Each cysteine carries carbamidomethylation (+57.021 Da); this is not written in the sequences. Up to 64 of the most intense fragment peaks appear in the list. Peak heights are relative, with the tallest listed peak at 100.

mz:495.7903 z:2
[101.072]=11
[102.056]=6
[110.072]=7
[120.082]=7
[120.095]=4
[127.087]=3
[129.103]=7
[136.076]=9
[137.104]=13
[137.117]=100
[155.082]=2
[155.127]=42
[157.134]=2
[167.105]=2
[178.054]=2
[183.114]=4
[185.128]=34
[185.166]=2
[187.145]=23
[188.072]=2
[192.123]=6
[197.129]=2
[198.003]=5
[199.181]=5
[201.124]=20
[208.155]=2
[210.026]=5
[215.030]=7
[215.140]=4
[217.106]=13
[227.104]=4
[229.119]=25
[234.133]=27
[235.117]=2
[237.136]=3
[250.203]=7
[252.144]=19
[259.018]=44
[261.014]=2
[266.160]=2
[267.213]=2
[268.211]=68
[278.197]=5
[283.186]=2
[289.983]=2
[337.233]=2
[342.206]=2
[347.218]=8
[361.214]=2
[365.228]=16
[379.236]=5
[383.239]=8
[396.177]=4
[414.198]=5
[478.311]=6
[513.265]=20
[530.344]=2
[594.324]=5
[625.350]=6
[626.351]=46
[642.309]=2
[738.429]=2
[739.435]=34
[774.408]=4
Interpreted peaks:
y1+ 185.128
y3+ 414.198
y4+ 513.265
y5+ 626.351
y6+ 739.435
b2+ 252.144
b3+ 365.228
b4+ 478.311
y6-H2O++ 361.214
b2-H2O+ 234.133
b2-NH3+ 235.117
b3-H2O+ 347.218
a3+ 337.233
Call: DK[+8.0142]IIVNDR[+10.0083], probability 99%
Elemental formula: C29[13C]12H73N7[15N]6O14; Calculated mass: 989.5625 Da; Neutral mass: 989.566 Da

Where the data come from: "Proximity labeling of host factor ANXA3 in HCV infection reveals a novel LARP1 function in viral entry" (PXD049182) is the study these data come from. Sample conditions: organism: Homo sapiens; hepatitis C virus; strain: Huh7.5; material: cell lysate streptavidin pull-down; extract: biotinylated proteins, streptavidin enrichment, in-gel trypsin digest. Digested with trypsin. The instrument in this experiment was Q Exactive; ions were fragmented by HCD.